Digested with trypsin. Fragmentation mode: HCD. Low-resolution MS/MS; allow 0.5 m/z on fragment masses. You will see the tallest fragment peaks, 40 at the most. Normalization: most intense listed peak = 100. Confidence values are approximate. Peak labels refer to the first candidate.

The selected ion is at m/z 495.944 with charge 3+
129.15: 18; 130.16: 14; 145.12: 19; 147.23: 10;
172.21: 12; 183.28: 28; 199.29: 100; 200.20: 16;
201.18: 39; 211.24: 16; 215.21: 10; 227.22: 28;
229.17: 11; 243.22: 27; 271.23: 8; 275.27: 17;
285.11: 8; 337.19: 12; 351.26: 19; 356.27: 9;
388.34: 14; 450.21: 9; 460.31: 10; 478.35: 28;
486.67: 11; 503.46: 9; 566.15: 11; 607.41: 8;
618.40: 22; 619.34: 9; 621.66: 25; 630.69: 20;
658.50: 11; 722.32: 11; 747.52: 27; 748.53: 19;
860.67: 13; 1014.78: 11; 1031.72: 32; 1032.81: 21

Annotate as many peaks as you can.
a2: 199.29
y9: 1031.72
b2: 227.22
y6: 747.52
y5: 618.40
y9 isotope: 1032.81
y11^2: 630.69
y1-H2O: 129.15
y2: 275.27
y3: 388.34
y7: 860.67
y10^2: 566.15
y1: 147.23
b3: 356.27
y4: 503.46
y5 isotope: 619.34

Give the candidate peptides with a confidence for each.
1) LIEVGNLEDDLKK: high